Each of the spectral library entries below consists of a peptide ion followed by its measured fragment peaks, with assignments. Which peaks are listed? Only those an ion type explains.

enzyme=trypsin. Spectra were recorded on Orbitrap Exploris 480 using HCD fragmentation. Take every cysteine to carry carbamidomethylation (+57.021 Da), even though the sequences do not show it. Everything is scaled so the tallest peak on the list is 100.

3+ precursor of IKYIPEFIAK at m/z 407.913
101.107 4 K immonium
102.055 14 E immonium
120.081 100 F immonium
129.102 97 y1-H2O
130.086 22 y1-NH3
136.075 36 Y immonium
147.113 58 y1
200.139 8 y2-H2O
201.124 6 y2-NH3
218.150 55 y2
239.655 5 y4 2+
242.185 14 b2
343.696 12 y6-H2O 2+
352.702 35 y6 2+
374.170 14 PEF internal
377.254 20 a3
387.239 6 b3-H2O
390.202 5 EFI internal
405.249 27 b3
478.302 44 y4
487.257 6 IPEF internal
490.338 6 a4
502.303 10 KYIP internal
518.328 23 b4
554.821 5 y9 2+
558.294 5 PEFIA internal
589.338 19 y5-H2O
607.345 22 y5
704.398 34 y6
744.427 8 b6
817.481 5 y7
Reliability: confident

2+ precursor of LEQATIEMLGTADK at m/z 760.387
101.071 56 Q immonium
102.055 8 E immonium
104.053 4 M immonium
129.102 11 y1-H2O
130.086 4 y1-NH3
147.113 11 y1
172.107 10 QA-CO internal
200.103 18 QA internal
215.139 56 a2
240.098 12 EQ-H2O internal
243.133 52 b2
258.108 11 EQ internal
262.139 10 y2
283.140 8 QAT-H2O internal
301.151 5 QAT internal
311.134 6 EQA-H2O internal
329.143 5 EQA internal
333.177 12 y3
344.182 3 TIE internal
371.192 45 b3
414.236 5 a4
415.220 3 ATIE internal
434.225 11 y4
442.229 16 b4
473.237 3 y5-H2O
491.245 46 y5
515.285 3 a5
525.266 17 b5-H2O
526.255 11 b5-NH3
543.277 11 b5
604.329 26 y6
630.318 49 y12-H2O 2+
638.352 9 b6-H2O
656.367 3 b6
735.370 42 y7
751.385 10 precursor-H2O 2+
767.393 4 b7-H2O
846.400 11 y8-H2O
864.412 96 y8
959.490 4 y9-H2O
977.496 65 y9
1060.535 7 y10-H2O
1068.536 5 b10-H2O
1078.544 100 y10
1131.567 12 y11-H2O
1149.581 78 y11
1259.628 6 y12-H2O
1260.615 21 y12-NH3
1277.640 36 y12
1388.678 3 y13-H2O
1406.680 4 y13
Reliability: confident

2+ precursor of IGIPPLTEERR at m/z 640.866
143.117 3 a2
171.112 5 b2
175.119 15 y1
268.165 7 GIP internal
284.198 2 b3
331.220 8 y2
450.748 5 y7 2+
460.264 3 y3
490.269 5 y8-H2O 2+
490.762 22 y8-NH3 2+
499.274 100 y8 2+
631.865 3 precursor-H2O 2+
632.366 3 precursor-NH3 2+
667.330 5 PPLTEE internal
690.355 2 y5
803.443 2 y6
883.458 4 y7-NH3
900.490 9 y7
980.513 6 y8-NH3
997.540 15 y8
Reliability: fairly confident

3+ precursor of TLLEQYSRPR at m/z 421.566
101.071 8 Q immonium
112.087 1 R-NH3 immonium
136.076 1 Y immonium
175.119 3 y1
187.144 58 a2
215.139 12 b2
243.134 2 LE internal
272.171 4 y2
339.687 1 y5 2+
395.203 2 y6-NH3 2+
403.717 9 y6 2+
459.233 4 y7-H2O 2+
459.728 2 y7-NH3 2+
468.238 23 y7 2+
498.277 2 y4-NH3
515.774 2 y8-H2O 2+
516.267 2 y8-NH3 2+
524.779 100 y8 2+
581.318 10 y9 2+
661.340 3 y5-NH3
678.365 1 y5
789.396 3 y6-NH3
806.428 1 y6
918.445 1 y7-NH3
Reliability: confident

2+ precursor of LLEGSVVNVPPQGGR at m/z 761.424
101.071 3 Q immonium
102.055 2 E immonium
171.149 5 VV-CO internal
175.119 5 y1
199.142 4 VV internal
199.180 46 a2
226.118 2 PQ internal
227.175 33 b2
243.133 2 LE internal
244.129 2 GSV internal
274.102 3 EGS internal
300.155 5 LEG internal
356.216 3 b3
482.260 4 b5-H2O
500.270 4 b5
514.275 7 y5
571.346 3 a6
581.331 5 b6-H2O
594.299 4 y6-NH3
599.341 4 b6
611.325 100 y6
639.820 3 y13-NH3 2+
640.316 4 y13-NH3 2+ iso1
698.413 4 b7
710.393 13 y7
794.444 3 b8-H2O
812.453 3 b8
824.436 34 y8
893.512 2 b9-H2O
911.522 7 b9
923.503 36 y9
1022.572 10 y10
1109.603 6 y11
1166.623 12 y12
1278.646 3 y13-NH3
1295.671 11 y13
Reliability: confident

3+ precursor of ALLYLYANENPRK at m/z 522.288
102.055 15 E immonium
129.102 73 y1-H2O
130.086 17 y1-NH3
136.075 69 Y immonium
147.113 51 y1
157.133 100 a2
185.128 57 b2
298.212 12 b3
400.269 10 y3
414.720 8 y7 2+
440.216 11 YLY internal
496.251 33 y8 2+
552.793 29 y9 2+
553.294 32 y9 2+ iso1
634.325 33 y10 2+
643.349 11 y5
690.868 20 y11 2+
737.420 10 b6
757.394 26 y6
808.454 11 b7
828.431 49 y7
991.494 52 y8
1104.580 20 y9
Reliability: confident